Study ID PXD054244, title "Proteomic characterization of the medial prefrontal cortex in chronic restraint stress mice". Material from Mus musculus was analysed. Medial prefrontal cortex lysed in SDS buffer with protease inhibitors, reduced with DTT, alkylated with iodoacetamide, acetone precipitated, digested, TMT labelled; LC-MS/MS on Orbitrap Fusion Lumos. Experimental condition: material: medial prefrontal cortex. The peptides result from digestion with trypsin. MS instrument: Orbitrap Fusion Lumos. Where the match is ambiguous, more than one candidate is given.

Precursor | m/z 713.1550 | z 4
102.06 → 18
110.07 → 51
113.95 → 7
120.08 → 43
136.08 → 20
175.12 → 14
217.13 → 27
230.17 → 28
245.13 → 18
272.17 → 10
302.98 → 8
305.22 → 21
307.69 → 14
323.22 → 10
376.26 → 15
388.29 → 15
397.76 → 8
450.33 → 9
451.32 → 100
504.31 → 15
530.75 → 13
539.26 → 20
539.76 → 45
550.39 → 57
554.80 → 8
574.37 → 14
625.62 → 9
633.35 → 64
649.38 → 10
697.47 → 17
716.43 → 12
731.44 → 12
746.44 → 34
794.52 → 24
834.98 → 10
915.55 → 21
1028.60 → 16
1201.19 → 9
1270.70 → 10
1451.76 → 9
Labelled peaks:
451.32: y1 +K(+304.21)
550.39: y2 +V
697.47: y3 +F
794.52: y4 +P
397.76: y4^2+
376.26: b1 +(+304.21)-A
504.31: b2 +Q
633.35: b3 +E
746.44: b4 +L
731.44: b8^2+
217.13: internal-PF-CO
245.13: internal-PF
716.43: internal-PAK(+304.21)D
102.06: imm. E
120.08: imm. F
305.22: tag ion
Putative IDs:
#1 (+304.21)-AQELPAK(+304.21)DFSGTSDPFVK(+304.21) | 99%
Precursor mass error: +4.1 ppm; Share of listed intensity explained: 56%; Bonds covered: 9 of 17; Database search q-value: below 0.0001; Observed mass: 2848.591 Da; Order not shown by the fragments: P5-D8, F9-D14